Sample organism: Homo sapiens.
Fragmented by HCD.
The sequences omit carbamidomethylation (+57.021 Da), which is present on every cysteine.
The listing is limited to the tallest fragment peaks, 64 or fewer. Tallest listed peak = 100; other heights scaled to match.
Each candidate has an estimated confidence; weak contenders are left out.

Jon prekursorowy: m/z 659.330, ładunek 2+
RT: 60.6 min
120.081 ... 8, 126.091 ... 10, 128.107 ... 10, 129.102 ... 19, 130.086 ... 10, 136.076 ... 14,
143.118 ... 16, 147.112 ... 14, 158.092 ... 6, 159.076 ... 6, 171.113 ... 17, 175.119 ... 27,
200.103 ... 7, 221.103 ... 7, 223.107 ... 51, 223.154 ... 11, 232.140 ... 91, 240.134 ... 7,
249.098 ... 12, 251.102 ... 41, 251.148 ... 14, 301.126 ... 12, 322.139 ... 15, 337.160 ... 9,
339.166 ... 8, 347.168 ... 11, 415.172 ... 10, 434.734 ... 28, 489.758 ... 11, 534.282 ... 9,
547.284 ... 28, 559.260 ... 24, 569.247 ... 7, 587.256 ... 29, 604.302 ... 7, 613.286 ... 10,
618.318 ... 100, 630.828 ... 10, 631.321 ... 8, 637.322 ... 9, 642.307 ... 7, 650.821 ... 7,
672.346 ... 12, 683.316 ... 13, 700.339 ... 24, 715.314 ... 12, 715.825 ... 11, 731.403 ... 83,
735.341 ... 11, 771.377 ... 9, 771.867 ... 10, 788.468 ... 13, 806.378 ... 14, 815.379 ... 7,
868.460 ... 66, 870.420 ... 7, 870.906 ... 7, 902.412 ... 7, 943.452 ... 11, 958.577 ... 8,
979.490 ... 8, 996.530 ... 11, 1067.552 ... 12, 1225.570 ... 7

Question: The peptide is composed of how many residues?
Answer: 12 residues in total.

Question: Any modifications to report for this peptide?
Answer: No, none.

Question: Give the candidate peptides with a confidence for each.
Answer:
#1 SYAQHIASIDGR (prob. 99%)

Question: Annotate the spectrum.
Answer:
136.08	imm Y
158.09	y1-17
159.08	internal AS
175.12	y1
200.10	internal AQ
223.11	a2
223.15	internal HI-28
232.14	y2
251.10	b2
251.15	internal HI
322.14	b3
337.16	internal AQH
347.17	y3
434.73	y8(2+)
489.76	y9-18(2+)
534.28	y10(2+)
547.28	y5
559.26	a5
569.25	b5-18
587.26	b5
618.32	y6
650.82	p-17(2+)
672.35	a6
683.32	b6-17
700.34	b6
731.40	y7
771.38	b7
868.46	y8
979.49	y9-17
1067.55	y10

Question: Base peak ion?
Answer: m/z 618.318 is identified as y6, representing the last 6 residues (ASIDGR), charge 1+.